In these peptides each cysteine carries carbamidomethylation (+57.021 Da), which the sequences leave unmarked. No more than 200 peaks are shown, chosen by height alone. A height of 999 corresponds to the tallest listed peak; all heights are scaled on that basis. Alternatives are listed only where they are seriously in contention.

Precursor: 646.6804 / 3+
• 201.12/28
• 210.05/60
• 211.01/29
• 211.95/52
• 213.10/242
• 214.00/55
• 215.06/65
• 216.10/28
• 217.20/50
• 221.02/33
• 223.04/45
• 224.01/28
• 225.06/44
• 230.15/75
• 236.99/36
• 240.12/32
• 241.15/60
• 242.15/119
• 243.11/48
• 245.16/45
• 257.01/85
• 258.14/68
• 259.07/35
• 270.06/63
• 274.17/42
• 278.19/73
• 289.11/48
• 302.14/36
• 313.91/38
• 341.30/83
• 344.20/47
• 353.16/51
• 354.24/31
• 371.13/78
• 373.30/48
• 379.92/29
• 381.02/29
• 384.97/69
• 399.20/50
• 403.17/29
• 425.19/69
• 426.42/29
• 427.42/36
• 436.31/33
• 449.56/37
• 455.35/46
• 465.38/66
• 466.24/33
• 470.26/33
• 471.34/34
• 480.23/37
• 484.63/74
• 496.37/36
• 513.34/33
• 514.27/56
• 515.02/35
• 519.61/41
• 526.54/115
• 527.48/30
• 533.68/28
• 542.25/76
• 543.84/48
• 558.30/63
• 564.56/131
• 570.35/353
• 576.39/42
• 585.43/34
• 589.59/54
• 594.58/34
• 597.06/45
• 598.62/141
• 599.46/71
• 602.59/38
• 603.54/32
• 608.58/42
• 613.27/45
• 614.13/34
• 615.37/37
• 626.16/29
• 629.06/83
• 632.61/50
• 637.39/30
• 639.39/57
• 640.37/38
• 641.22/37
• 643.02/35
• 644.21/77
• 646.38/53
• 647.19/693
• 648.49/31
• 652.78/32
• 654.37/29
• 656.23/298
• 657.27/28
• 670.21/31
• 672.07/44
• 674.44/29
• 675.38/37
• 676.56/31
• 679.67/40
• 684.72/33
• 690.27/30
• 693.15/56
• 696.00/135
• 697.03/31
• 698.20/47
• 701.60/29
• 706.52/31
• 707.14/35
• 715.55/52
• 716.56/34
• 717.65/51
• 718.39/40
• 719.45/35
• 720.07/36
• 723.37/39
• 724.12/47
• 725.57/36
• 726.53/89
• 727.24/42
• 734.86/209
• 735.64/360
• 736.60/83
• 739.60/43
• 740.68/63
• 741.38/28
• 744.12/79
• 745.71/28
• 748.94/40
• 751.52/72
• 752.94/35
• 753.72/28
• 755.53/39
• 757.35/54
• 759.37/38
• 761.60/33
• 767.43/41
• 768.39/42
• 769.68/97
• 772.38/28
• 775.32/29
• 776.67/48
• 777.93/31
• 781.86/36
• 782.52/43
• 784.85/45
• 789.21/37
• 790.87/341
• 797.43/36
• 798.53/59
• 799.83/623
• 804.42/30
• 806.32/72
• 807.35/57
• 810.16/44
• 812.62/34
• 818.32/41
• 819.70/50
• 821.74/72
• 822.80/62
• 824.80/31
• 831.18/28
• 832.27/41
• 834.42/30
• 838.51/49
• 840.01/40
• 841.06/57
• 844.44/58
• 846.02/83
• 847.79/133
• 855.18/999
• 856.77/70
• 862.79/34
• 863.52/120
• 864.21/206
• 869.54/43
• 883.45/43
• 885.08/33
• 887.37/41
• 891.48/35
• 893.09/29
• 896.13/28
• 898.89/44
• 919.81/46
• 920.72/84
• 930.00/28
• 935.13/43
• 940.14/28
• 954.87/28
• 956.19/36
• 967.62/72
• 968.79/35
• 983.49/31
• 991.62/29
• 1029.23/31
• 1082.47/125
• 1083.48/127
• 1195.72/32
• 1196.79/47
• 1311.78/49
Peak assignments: 799.83 is y14^2+, 790.87 is y14-NH3^2+ or y14-H2O^2+, 656.23 is y11^2+, 213.10 is b2, 734.86 is y13^2+, 598.62 is y10^2+, 1082.47 is y9, 863.52 is y15^2+, 341.30 is b3, 278.19 is y2, 425.19 is y3, 639.39 is y5, 767.43 is y6, 470.26 is b4, 1195.72 is y10
Match: VLQEGTDIDLSKLTFMK
Estimated confidence: very high
Modified residues: none; Chemical formula: C86H144N20O28S; Precursor mass error: +0.7 ppm; Intensity explained: 18%; Bond coverage: 10 of 16; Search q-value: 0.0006; Neutral mass: 1937.019 Da; Stretches of unproven order: V1-L2, G5-T6, D9-S11, L13-T14, M16-K17

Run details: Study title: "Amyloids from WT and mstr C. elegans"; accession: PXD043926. The origin of the sample is Caenorhabditis elegans. Conditions of this sample: strain: N2; genotype: wild type; material: whole worms; time: young adult; extract: amyloid enrichment (water-recovered, NaCl-precipitated insoluble fraction). The sample was digested using trypsin. The measurements used Orbitrap Fusion Lumos as the mass spectrometer and HCD for fragmentation. MS2 resolution: low (0.5 m/z tolerance).